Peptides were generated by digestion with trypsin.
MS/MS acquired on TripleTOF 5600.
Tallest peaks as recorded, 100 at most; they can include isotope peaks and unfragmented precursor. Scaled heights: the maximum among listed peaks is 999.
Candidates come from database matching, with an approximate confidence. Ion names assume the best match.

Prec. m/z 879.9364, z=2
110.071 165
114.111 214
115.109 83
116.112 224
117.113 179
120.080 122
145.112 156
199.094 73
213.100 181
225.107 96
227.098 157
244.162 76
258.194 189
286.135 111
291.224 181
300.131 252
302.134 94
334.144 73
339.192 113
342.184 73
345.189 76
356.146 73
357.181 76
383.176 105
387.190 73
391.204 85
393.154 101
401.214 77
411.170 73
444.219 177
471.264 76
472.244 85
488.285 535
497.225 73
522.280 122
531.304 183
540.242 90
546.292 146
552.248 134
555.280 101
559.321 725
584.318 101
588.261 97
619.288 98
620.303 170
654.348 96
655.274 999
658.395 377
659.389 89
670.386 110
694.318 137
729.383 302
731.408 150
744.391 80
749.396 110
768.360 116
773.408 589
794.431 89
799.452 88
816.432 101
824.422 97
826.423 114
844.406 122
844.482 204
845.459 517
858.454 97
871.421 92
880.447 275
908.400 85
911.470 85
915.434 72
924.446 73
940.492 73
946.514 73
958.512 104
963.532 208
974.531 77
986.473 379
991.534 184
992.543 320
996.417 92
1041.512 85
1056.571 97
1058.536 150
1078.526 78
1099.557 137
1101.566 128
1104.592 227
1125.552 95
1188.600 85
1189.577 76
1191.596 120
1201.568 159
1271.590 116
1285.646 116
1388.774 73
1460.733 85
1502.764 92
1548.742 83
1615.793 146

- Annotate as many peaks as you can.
  - 110.071: H immonium
- 114.111: reporter
- 115.109: reporter
- 116.112: reporter
- 117.113: reporter
- 120.080: F immonium
- 145.112: tag ion
- 213.100: y2
- 258.194: b1
- 300.131: y3
- 302.134: int(TEA)
- 334.144: int(DAF)
- 356.146: int(PEE)
- 357.181: int(AVDA)
- 411.170: y4-H2O
- 488.285: b3
- 559.321: b4
- 655.274: y6
- 658.395: b5
- 768.360: y7
- 773.408: b6
- 871.421: p-NH3++
- 915.434: y8
- 963.532: a8
- 986.473: y9
- 991.534: b8
- 1104.592: b9
- 1271.590: y12

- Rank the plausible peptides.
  {"[iTRAQ4plex]-LTEAVDAFLPEESHG": "very high"}

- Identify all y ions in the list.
  y2, y3, y6, y7, y8, y9 and y12.

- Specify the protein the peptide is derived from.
  Carboxymuconolactone decarboxylase family protein (DN052_00370, A0A2W1KII5), residues 102 to 116.

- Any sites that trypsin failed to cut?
  There are none.

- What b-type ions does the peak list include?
  b1, b3, b4, b5, b6, b8 and b9.